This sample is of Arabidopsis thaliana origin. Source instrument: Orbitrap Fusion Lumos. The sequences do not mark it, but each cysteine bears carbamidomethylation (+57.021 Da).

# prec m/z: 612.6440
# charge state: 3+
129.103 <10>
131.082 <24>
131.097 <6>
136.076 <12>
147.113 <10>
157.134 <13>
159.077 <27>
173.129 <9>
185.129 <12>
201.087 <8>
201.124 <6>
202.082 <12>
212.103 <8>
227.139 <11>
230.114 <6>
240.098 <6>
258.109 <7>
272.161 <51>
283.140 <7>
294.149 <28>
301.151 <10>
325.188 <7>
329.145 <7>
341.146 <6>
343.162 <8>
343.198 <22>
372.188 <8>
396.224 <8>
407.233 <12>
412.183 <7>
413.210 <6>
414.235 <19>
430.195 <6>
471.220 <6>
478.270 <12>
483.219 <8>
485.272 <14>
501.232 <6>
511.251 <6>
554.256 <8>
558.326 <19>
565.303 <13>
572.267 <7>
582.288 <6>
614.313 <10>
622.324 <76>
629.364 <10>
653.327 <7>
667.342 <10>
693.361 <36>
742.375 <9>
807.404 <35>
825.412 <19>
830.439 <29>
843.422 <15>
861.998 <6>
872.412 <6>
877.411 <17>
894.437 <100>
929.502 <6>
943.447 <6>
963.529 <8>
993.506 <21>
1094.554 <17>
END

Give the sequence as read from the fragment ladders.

At charge 3+, a precursor m/z of 612.6440 gives a neutral mass of 1834.910 Da.

We read the y series from the C-terminus, starting from water plus a proton (19.018):
y1 147.113: +128.095 = K
y2 294.149: +147.036 = M(+15.99)
y3 407.233: +113.084 = L/I
y4 478.270: +71.037 = A
y5 565.303: +87.033 = S
y6 622.324: +57.021 = G
y7 693.361: +71.037 = A
y8 807.404: +114.043 = N
y9 894.437: +87.033 = S
y10 993.506: +99.069 = V
y11 1094.554: +101.048 = T
Subtract the last y ion from the whole peptide (MH+): 741.36 = a gap that this step does not resolve

b series, N-terminal residue first, counted from a proton (1.007):
b2 159.077: +158.070 = tentatively A + S, or G + T, order unknown
b3 272.161: +113.084 = L/I
b4 343.198: +71.037 = A
b5 414.235: +71.037 = A
b6 485.272: +71.037 = A
b7 614.313: +129.041 = E
b8 742.375: +128.062 = Q
b9 843.422: +101.047 = T

Result: <158.070>LAAAEQTVSNAGSALM[Oxidation]K, incomplete where a mass is shown. Any L could be I.

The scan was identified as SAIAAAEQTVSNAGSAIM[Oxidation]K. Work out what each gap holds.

158.070 Da is SA, whose residues add up to 158.069.
Whole peptide: calculated 1834.909 Da, measured 1834.910.

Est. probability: 0.99
Assignments: {"y1-H2O": 129.103, "a2": 131.082, "y1": 147.113, "int AI-CO": 157.134, "b2": 159.077, "int TV-CO": 173.129, "int AI": 185.129, "int AE": 201.087, "int TV": 201.124, "int SN": 202.082, "int QT-H2O": 212.103, "int QT": 230.114, "int EQ-H2O": 240.098, "int EQ": 258.109, "b3": 272.161, "int VSN-H2O": 283.140, "y2": 294.149, "int VSN": 301.151, "b4-H2O": 325.188, "int AEQ": 329.145, "int AAAE": 343.162, "b4": 343.198, "int VSNA": 372.188, "b5-H2O": 396.224, "y3": 407.233, "b5": 414.235, "int AEQT": 430.195, "y4": 478.270, "b6": 485.272, "y6-CH4SO": 558.326, "y5": 565.303, "b7": 614.313, "y6": 622.324, "y7-CH4SO": 629.364, "y7": 693.361, "b8": 742.375, "y8": 807.404, "b9-H2O": 825.412, "y9-CH4SO": 830.439, "b9": 843.422, "y9-NH3": 877.411, "y9": 894.437, "y10-CH4SO": 929.502, "y10": 993.506, "y11": 1094.554}